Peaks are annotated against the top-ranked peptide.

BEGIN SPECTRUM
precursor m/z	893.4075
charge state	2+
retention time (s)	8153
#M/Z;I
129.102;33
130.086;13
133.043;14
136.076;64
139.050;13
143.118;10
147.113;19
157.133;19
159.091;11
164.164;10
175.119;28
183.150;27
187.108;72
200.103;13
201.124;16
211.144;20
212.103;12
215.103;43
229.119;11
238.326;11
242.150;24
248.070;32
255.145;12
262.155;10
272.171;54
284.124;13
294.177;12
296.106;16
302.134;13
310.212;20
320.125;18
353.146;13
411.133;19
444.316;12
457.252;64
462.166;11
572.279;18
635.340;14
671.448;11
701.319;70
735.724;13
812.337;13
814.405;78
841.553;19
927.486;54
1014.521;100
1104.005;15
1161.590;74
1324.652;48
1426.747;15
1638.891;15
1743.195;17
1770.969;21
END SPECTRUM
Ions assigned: 1014.521 y9 | 814.405 y7 | 1161.590 y10 | 187.108 a2 | 701.319 y6 | 457.252 y4 | 136.076 imm. Y | 272.171 y2 | 927.486 y8 | 1324.652 y11 | 215.103 b2 | 248.070 int(SC(cam)) | 175.119 y1 | 411.133 int(SC(cam)Y) | 572.279 y5 | 201.124 int(SL) | 133.043 imm. C(cam) | 284.124 b3-H2O | 302.134 b3 | 255.145 y2-NH3 | 462.166 b4
Call: DVSC(cam)YFSLLEDGQPR (prob. 99%)
Mods: carbamidomethylation on C4 | Chemical formula: C77H116N20O27S | Monoisotopic mass: 1784.8039 Da | Mass error: -2.0 ppm | Cleavages seen: 12 of 14 | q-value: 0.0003 | Measured neutral mass: 1784.800 Da

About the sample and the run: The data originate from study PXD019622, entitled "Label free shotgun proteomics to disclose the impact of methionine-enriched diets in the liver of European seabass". Sampled organism(s): Dicentrarchus labrax. Enzymatic digestion was performed using trypsin. The instrument used was Q Exactive.